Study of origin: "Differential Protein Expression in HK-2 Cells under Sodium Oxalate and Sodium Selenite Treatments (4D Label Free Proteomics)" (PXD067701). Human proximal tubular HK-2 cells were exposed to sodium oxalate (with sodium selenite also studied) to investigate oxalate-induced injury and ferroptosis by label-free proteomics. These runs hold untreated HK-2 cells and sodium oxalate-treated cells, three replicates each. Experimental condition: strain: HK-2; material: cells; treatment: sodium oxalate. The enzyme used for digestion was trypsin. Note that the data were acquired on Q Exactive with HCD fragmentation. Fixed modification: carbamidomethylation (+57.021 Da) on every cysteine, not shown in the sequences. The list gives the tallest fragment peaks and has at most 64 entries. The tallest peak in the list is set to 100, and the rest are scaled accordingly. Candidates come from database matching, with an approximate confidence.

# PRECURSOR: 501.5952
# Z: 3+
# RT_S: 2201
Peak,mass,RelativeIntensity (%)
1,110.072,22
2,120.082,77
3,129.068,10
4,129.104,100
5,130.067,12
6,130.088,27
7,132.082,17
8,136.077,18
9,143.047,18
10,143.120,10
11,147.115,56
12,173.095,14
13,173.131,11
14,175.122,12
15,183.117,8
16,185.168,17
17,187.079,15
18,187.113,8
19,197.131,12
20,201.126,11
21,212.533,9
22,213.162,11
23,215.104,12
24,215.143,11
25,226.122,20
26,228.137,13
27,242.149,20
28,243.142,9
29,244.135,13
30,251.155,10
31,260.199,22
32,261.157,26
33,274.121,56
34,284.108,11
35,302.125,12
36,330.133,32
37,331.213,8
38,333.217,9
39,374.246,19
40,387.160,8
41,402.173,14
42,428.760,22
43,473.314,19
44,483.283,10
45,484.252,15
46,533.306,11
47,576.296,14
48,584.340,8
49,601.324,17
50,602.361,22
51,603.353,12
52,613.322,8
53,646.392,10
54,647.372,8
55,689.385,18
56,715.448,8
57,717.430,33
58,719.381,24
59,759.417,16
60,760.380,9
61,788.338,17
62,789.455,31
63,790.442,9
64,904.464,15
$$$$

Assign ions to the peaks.
y1 147.115
y2 261.157
y3 374.246
y4 473.314
y5 602.361
y6 715.448
y10++ 601.324
b6 788.338
y1-H2O 129.104
y1-NH3 130.088
y2-NH3 244.135
y5-H2O 584.340
b2-H2O 284.108
a2 274.121

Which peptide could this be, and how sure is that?
DWNDKEIEVLNK, near certain, 99%

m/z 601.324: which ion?
m/z 601.324, ion y10++, the last 10 residues (NDKEIEVLNK), charge 2+.

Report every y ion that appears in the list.
y1, y2, y3, y4, y5, y6 and y10.

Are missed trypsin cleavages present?
The peptide has 1, after K5.